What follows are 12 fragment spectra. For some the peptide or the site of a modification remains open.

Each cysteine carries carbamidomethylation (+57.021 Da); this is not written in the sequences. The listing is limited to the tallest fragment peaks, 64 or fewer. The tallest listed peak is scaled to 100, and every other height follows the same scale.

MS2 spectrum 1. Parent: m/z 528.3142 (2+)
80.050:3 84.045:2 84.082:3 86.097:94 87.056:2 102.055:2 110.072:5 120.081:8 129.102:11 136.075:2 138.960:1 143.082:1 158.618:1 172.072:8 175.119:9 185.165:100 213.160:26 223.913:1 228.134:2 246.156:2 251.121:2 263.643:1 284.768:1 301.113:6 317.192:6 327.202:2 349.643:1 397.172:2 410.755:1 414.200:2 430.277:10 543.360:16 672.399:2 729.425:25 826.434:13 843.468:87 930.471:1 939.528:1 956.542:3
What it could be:
  VINGELLAAR [0.99]
PTMs: none
Chemical formula: C46H82N14O14
Precursor error: +0.3 ppm
Peak annotations: 84.045 = imm(E-H2O), 86.097 = imm(L/I), 87.056 = imm(N), 102.055 = imm(E), 143.082 = internal AA, 172.072 = internal NG, 175.119 = y1, 185.165 = a2, 213.160 = b2, 228.134 = internal IN, 246.156 = y2, 301.113 = internal NGE, 317.192 = y3, 327.202 = b3, 414.200 = internal INGE, 430.277 = y4, 543.360 = y5, 672.399 = y6, 729.425 = y7, 826.434 = y8-NH3, 843.468 = y8, 939.528 = y9-NH3, 956.542 = y9

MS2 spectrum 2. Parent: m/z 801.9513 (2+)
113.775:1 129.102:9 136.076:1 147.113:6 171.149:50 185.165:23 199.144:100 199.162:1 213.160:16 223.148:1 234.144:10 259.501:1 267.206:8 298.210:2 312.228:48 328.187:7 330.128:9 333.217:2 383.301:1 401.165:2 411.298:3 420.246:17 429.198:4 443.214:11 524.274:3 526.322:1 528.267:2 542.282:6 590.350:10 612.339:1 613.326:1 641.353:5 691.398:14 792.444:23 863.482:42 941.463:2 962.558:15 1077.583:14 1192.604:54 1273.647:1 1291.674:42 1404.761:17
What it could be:
  VVIVDDVATTGLSVSK [0.99]
PTMs: none
Chemical formula: C70H123N17O25
Precursor error: +0.3 ppm
Peak annotations: 129.102 = y1-H2O, 147.113 = y1, 171.149 = a2, 185.165 = internal VI-CO, 199.144 = b2, 213.160 = internal VI, 234.144 = y2, 312.228 = b3, 328.187 = internal IVD, 330.128 = internal VDD, 333.217 = y3, 383.301 = a4, 401.165 = internal DDVA, 411.298 = b4, 420.246 = y4, 429.198 = internal VDDV, 443.214 = internal IVDD, 526.322 = b5, 590.350 = y6, 641.353 = b6, 691.398 = y7, 792.444 = y8, 863.482 = y9, 962.558 = y10, 1077.583 = y11, 1192.604 = y12, 1291.674 = y13, 1404.761 = y14

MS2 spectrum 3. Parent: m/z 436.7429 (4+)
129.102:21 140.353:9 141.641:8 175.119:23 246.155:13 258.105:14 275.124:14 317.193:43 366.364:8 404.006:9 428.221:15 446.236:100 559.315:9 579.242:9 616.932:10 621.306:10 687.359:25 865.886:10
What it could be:
  HHLDALKEAGLIEAAR [0.90]
PTMs: none
Chemical formula: C76H126N24O23
Precursor error: -0.2 ppm
Peak annotations: 175.119 = y1, 246.155 = y2, 275.124 = b2, 317.193 = y3, 428.221 = y4-H2O, 446.236 = y4, 559.315 = y5, 687.359 = b6

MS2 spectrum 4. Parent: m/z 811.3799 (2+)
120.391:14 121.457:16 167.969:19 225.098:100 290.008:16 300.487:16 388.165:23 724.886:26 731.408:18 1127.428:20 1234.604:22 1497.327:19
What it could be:
  SHYLDDDKQELMK [0.60]
  other [0.40]
Peak annotations: 225.098 = b2, 388.165 = b3, 1234.604 = y10

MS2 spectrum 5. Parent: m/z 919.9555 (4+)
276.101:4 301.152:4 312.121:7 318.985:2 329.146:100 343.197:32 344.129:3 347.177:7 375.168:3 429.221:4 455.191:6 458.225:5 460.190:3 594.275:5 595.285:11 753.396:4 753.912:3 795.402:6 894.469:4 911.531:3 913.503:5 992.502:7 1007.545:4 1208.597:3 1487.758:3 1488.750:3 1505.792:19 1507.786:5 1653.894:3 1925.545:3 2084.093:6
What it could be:
  NDVMSGVPDMIHTVQVEATFPDGTKLVTVHDPVQ [0.90]
PTMs: none
Chemical formula: C160H254N42O53S2
Precursor error: +0.4 ppm
Peak annotations: 276.101 = internal MSG, 301.152 = a3, 312.121 = b3-NH3, 329.146 = b3, 343.197 = y3, 344.129 = internal PDM, 375.168 = internal VMSG, 458.225 = y4, 460.190 = b4, 595.285 = y5, 753.396 = y14^2+, 795.402 = y7, 894.469 = y8, 1007.545 = y9, 1487.758 = y27^2+, 1488.750 = y14-NH3, 1505.792 = y14

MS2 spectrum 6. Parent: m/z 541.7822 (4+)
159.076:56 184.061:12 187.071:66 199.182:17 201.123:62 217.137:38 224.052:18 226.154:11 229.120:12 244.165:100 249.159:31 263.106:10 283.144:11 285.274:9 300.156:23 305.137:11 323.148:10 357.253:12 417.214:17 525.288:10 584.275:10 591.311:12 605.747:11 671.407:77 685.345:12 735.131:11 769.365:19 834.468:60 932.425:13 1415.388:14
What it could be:
  ADLYGQHAIFDVYAKDLPK [0.90]
PTMs: none
Chemical formula: C101H150N24O29
Precursor error: -0.2 ppm
Peak annotations: 159.076 = a2, 187.071 = b2, 226.154 = y2-H2O, 244.165 = y2, 300.156 = b3, 323.148 = internal GQH, 357.253 = y3, 671.407 = y6, 834.468 = y7

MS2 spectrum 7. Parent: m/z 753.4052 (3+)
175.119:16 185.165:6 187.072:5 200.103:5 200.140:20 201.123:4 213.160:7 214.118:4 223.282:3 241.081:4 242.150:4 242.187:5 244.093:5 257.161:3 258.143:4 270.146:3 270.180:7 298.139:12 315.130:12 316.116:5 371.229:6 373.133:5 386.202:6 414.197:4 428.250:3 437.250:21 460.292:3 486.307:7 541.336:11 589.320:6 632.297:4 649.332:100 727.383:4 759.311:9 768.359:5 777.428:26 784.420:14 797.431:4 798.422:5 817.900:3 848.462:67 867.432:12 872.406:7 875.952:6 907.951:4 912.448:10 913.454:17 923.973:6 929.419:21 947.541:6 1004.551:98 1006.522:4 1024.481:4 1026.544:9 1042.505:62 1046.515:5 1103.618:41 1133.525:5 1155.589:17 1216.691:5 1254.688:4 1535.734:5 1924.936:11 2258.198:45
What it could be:
  [+42.0106]-SEGGEKELGIIVGVAKPDYVR [0.99]
PTMs: acetylation on the N-terminus
Chemical formula: C100H164N26O33
Precursor error: -0.7 ppm
Peak annotations: 175.119 = y1, 185.165 = internal IV-CO, 187.072 = internal EG, 200.140 = internal AK, 213.160 = internal IV, 241.081 = b2-H2O, 244.093 = internal EGG, 257.161 = y2-NH3, 258.143 = internal EK, 270.180 = internal IVG, 316.116 = b3, 371.229 = internal KEL, 373.133 = b4, 428.250 = internal KELG, 437.250 = y3, 632.297 = y5-NH3, 649.332 = y5, 759.311 = b7, 777.428 = y6, 848.462 = y7, 872.406 = b8, 929.419 = b9, 947.541 = y8, 1004.551 = y9, 1024.481 = b10-H2O, 1042.505 = b10, 1103.618 = y10, 1155.589 = b11, 1216.691 = y11, 2258.198 = parent

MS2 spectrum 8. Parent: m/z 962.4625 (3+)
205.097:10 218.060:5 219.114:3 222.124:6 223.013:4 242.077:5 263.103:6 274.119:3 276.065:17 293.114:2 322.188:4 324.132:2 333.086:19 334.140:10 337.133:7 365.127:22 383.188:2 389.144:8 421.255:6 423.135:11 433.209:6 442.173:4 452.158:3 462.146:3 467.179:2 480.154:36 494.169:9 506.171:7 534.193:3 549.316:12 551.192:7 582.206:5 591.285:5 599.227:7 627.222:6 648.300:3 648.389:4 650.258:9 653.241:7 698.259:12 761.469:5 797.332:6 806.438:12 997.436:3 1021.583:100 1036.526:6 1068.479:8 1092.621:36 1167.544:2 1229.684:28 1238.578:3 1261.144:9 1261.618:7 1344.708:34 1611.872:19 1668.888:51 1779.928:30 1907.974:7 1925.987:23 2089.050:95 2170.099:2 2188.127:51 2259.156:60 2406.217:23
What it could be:
  FGCDFAVYEQGPGIDHAPYLVQVFR [0.99]
PTMs: only the fixed ones
Chemical formula: C134H189N33O37S
Precursor error: +0.5 ppm
Peak annotations: 205.097 = b2, 218.060 = internal GC, 219.114 = internal FA, 263.103 = internal DF, 276.065 = internal CD, 293.114 = internal YE, 322.188 = y2, 324.132 = internal DHA, 333.086 = internal GCD, 334.140 = internal DFA, 337.133 = a3, 365.127 = b3, 421.255 = y3, 423.135 = internal CDF, 433.209 = internal DFAV, 452.158 = a4, 462.146 = b4-H2O, 480.154 = b4, 494.169 = internal CDFA, 549.316 = y4, 599.227 = a5, 627.222 = b5, 648.389 = y5, 698.259 = b6, 761.469 = y6, 797.332 = b7, 806.438 = y14^2+, 1021.583 = y8, 1036.526 = y18-NH3^2+, 1092.621 = y9, 1229.684 = y10, 1261.144 = y22^2+, 1344.708 = y11, 1611.872 = y14, 1668.888 = y15, 1779.928 = y16-NH3, 1907.974 = y17-H2O, 1925.987 = y17, 2089.050 = y18, 2170.099 = y19-H2O, 2188.127 = y19, 2259.156 = y20, 2406.217 = y21

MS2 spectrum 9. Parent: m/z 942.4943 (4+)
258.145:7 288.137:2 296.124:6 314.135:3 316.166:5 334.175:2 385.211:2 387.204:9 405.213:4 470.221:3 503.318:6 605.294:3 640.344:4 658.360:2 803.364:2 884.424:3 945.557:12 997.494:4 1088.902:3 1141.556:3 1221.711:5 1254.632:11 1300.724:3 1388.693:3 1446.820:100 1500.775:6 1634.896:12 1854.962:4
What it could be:
  VFSAVAQAGADRVDIPDTVGYSTPQYITELVKEVK [0.90]
PTMs: none
Chemical formula: C169H268N42O55
Precursor error: +0.4 ppm
Peak annotations: 258.145 = internal KE, 296.124 = internal PDT-H2O, 314.135 = internal PDT, 316.166 = b3-H2O, 334.175 = b3, 387.204 = b4-H2O, 405.213 = b4, 470.221 = internal PDTVG, 503.318 = y4, 945.557 = y8, 1221.711 = y10, 1446.820 = y12, 1500.775 = b15, 1634.896 = y14, 1854.962 = y16

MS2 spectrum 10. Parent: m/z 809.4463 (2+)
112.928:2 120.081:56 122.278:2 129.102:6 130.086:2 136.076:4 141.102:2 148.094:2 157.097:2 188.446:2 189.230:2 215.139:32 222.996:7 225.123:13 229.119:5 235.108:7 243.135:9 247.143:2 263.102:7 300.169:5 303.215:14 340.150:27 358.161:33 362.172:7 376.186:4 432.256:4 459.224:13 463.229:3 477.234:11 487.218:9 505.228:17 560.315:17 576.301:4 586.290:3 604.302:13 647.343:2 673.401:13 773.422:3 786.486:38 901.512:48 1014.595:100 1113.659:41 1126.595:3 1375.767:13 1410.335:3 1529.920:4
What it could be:
  ELDFVIDILQERK [0.99]
PTMs: none
Chemical formula: C73H120N18O23
Precursor error: +0.4 ppm
Peak annotations: 120.081 = imm(F), 129.102 = y1-H2O, 130.086 = y1-NH3, 215.139 = a2, 225.123 = b2-H2O, 229.119 = internal LD, 235.108 = internal DF-CO, 243.135 = b2, 247.143 = internal FV, 263.102 = internal DF, 303.215 = y2, 340.150 = b3-H2O, 358.161 = b3, 362.172 = internal DFV, 376.186 = internal LDF, 432.256 = y3, 477.234 = a4, 487.218 = b4-H2O, 505.228 = b4, 560.315 = y4, 576.301 = a5, 586.290 = b5-H2O, 604.302 = b5, 673.401 = y5, 786.486 = y6, 901.512 = y7, 1014.595 = y8, 1113.659 = y9, 1375.767 = y11

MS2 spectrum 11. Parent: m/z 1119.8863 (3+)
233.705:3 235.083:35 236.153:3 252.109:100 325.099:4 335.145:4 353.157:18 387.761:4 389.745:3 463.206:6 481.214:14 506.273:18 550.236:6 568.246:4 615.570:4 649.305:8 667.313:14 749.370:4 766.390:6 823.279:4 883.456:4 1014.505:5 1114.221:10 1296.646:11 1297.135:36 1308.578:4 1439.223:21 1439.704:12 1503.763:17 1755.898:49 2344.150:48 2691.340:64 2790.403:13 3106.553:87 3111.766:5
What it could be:
  NHTQSVVFTPAAFSDYRVWQFQIEPFSR [0.90]
PTMs: none
Chemical formula: C156H221N41O43
Precursor error: +0.1 ppm
Peak annotations: 235.083 = b2-NH3, 252.109 = b2, 335.145 = b3-H2O, 353.157 = b3, 463.206 = b4-H2O, 481.214 = b4, 506.273 = y4, 550.236 = b5-H2O, 568.246 = b5, 649.305 = b6-H2O, 667.313 = b6, 766.390 = b7, 1014.505 = b9, 1114.221 = parent-NH3^3+, 1296.646 = y21^2+, 1439.223 = y24^2+, 1755.898 = y13, 2344.150 = y19, 2691.340 = y22, 2790.403 = y23, 3106.553 = y26

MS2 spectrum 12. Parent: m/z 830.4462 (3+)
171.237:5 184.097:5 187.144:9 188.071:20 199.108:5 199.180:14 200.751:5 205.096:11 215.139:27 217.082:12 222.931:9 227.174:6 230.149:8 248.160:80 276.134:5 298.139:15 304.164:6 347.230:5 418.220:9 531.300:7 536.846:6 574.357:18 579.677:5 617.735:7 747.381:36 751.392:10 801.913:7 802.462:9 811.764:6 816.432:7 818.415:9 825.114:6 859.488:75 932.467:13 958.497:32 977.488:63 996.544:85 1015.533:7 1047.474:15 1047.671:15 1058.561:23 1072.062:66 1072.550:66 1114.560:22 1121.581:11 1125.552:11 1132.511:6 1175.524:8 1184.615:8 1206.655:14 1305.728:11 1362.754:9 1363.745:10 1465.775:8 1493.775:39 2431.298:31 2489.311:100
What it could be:
  ESVYIRPLTFVGMHGIDLNVTK [0.90]
PTMs: none
Chemical formula: C113H181N29O32S
Precursor error: +0.8 ppm
Peak annotations: 187.144 = internal LT-CO, 215.139 = internal LT, 217.082 = b2, 230.149 = y2-H2O, 248.160 = y2, 298.139 = b3-H2O, 304.164 = internal FVG, 347.230 = y3, 574.357 = y5, 747.381 = b13^2+, 802.462 = y7, 859.488 = y8, 958.497 = b17^2+, 996.544 = y9, 1072.062 = b19^2+, 1121.581 = b20^2+, 1184.615 = y11, 1206.655 = b10, 1305.728 = b11, 1362.754 = b12, 1493.775 = b13

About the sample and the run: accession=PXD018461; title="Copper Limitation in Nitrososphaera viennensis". The material is from Nitrososphaera viennensis EN76. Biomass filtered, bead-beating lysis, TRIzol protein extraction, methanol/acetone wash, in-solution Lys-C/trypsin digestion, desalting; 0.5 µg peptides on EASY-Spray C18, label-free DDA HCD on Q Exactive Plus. The sample was digested using trypsin. Acquired on Q Exactive Plus. Peaks come from MaxQuant's processed lists, in which most multiply charged fragments are given as 1+.